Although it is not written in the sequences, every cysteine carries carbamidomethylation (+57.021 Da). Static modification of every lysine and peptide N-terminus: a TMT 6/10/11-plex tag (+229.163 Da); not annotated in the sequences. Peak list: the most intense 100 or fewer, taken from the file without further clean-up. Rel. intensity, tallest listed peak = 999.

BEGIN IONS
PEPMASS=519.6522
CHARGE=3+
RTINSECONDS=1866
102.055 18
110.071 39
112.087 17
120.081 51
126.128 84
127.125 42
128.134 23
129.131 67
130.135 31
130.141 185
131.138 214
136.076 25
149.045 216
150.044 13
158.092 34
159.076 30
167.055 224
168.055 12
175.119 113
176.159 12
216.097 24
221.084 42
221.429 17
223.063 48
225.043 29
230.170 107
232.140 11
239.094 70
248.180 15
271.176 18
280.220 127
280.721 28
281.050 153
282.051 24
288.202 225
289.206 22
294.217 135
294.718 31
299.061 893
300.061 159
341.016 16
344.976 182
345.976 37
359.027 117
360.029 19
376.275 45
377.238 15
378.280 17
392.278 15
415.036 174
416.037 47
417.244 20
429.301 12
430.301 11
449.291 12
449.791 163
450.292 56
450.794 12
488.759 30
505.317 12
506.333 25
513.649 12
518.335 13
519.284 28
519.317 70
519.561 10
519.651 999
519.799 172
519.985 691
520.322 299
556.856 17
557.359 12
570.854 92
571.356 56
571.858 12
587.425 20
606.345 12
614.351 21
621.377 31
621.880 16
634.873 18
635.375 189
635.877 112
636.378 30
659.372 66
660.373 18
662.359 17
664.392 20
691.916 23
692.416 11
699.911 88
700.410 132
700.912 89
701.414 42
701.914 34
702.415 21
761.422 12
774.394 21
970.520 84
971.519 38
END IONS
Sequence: KPVDLEELR (0.99)
Modified residues: only the fixed ones | Elemental formula: C64[13C]8H123N15[15N]2O20 | Theoretical neutral mass: 1555.9339 Da | Error: +0.5 ppm | Intensity explained: 53% | Backbone bonds with an ion: 7 of 8 | Species: Oceanidesulfovibrio marinus
Peak annotations: Imm-E (102.055), Imm-R-17 (112.087), reporter (126.128), reporter (127.125), reporter (128.134), reporter (129.131), reporter (130.135), reporter (130.141), reporter (131.138), y_1-17 (158.092), y_1 (175.119), whole tag (230.170), y_2-17 (271.176), y_2 (288.202), y_2 isotope (289.206), b_1(2+) (294.217), b_1(2+) isotope (294.718), b_3(2+) (392.278), y_3 (417.244), b_4(2+) (449.791), b_4(2+) isotope (450.292), b_4(2+) 2nd isotope (450.794), b_5(2+) (506.333), p-18(3+) (513.649), p(3+) (519.651), p(3+) isotope (519.985), p(3+) 2nd isotope (520.322), b_6(2+) (570.854), b_6(2+) isotope (571.356), b_6(2+) 2nd isotope (571.858), b_1 (587.425), b_7(2+) (635.375), b_7(2+) isotope (635.877), b_7(2+) 2nd isotope (636.378), y_5 (659.372), y_5 isotope (660.373), b_8(2+) (691.916), b_8(2+) isotope (692.416), y_6 (774.394), y_8 (970.520), y_8 isotope (971.519)

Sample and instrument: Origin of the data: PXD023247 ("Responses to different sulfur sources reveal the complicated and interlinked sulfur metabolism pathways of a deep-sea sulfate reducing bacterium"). The origin of the sample is Oceanidesulfovibrio marinus. Experimental condition: run type: fraction series; strain: CS1; material: cells. The proteins underwent trypsin digestion. The spectra come from Q Exactive Plus, and fragmentation was by HCD.